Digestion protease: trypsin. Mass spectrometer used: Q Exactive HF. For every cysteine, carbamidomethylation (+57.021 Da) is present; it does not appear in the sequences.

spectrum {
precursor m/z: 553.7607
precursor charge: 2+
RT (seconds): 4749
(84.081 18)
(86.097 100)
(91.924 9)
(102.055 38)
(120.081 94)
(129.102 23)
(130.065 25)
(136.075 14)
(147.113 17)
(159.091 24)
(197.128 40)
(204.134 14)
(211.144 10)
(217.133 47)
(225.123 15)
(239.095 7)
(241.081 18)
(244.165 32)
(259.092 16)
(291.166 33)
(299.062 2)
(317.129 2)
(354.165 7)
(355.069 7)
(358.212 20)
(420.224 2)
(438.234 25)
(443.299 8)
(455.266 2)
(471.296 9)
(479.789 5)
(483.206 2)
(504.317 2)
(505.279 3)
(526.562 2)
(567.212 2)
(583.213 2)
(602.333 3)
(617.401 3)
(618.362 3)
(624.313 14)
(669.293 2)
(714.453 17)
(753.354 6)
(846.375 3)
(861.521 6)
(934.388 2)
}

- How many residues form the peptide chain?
  9 residues long.

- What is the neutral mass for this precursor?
  1105.507 Da, obtained as 2 × (m/z − 1.00728).

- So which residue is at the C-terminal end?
  The residue is lysine (K).

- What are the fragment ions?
  147.11,y1
204.13,y2
291.17,y3
438.23,y4
624.31,y5
753.35,y6
225.12,b2
354.17,b3
483.21,b4
669.29,b5
129.10,y1-H2O
420.22,y4-H2O
197.13,a2
241.08,internal EE-H2O
259.09,internal EE
84.08,Imm-K-NH3
86.10,Imm-L/I
102.06,Imm-E
120.08,Imm-F
159.09,Imm-W

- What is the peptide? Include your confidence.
  [Gln->pyro-Glu]-QLEEWFSGK
Match confidence: 0.99

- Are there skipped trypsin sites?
  None were missed.